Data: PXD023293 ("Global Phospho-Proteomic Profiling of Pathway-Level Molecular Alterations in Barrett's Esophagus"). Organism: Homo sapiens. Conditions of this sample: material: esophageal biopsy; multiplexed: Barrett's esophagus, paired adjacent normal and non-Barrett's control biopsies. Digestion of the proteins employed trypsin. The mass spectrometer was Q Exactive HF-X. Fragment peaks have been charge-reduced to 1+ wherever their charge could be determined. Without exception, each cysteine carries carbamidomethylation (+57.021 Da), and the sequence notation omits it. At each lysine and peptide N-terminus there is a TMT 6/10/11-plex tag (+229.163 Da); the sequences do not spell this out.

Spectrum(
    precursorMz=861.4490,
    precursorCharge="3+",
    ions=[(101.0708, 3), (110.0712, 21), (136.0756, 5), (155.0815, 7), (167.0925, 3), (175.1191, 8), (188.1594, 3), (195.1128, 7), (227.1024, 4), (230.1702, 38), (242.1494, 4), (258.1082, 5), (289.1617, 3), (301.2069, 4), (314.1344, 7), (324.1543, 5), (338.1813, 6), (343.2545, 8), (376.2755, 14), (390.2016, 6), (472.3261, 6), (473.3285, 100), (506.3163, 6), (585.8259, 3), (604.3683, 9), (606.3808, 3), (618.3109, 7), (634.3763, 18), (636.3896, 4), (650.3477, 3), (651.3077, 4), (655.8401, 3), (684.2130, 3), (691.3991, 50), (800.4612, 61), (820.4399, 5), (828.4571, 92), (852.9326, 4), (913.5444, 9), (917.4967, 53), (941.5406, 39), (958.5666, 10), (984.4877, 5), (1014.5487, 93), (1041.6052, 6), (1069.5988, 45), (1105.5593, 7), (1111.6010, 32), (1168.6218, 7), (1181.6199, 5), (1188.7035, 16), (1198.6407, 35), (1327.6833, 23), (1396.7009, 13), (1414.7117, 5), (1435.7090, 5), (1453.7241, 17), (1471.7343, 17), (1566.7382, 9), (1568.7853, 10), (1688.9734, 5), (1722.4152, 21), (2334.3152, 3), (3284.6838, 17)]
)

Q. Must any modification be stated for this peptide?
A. No, there is none to report.

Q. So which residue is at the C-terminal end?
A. Lysine, K.

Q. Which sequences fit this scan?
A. LYQGHLQEESGPPPESMPK
Chance of being right: 0.99
Alternative assignments: none

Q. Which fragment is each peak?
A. y1 376.2755, y2 473.3285, y3 604.3683, y5 820.4399, y6 917.4967, y7 1014.5487, y8 1111.6010, y9 1168.6218, b1 343.2545, b2 506.3163, b3 634.3763, b4 691.3991, b5 828.4571, b6 941.5406, b7 1069.5988, b8 1198.6407, b9 1327.6833, b10 1414.7117, b11 1471.7343, b12 1568.7853, b8-NH3 1181.6199, b10-H2O 1396.7009, b11-H2O 1453.7241, a3 606.3808, a5 800.4612, a6 913.5444, a7 1041.6052, internal GP 155.0815, internal PP 195.1128, internal PE 227.1024, internal LQ 242.1494, internal QE 258.1082, internal PES 314.1344, internal PPE 324.1543, Imm-Q 101.0708, Imm-H 110.0712, Imm-Y 136.0756, intact tag 230.1702

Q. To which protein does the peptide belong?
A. Small ribosomal subunit protein mS40 (MRPS18B, Q9Y676), residues 219 to 237.

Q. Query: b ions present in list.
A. b1, b2, b3, b4, b5, b6, b7, b8, b9, b10, b11 and b12.

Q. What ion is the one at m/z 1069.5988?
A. Assignment for m/z 1069.5988: b7, i.e. the first 7 residues (LYQGHLQ), charge 1+.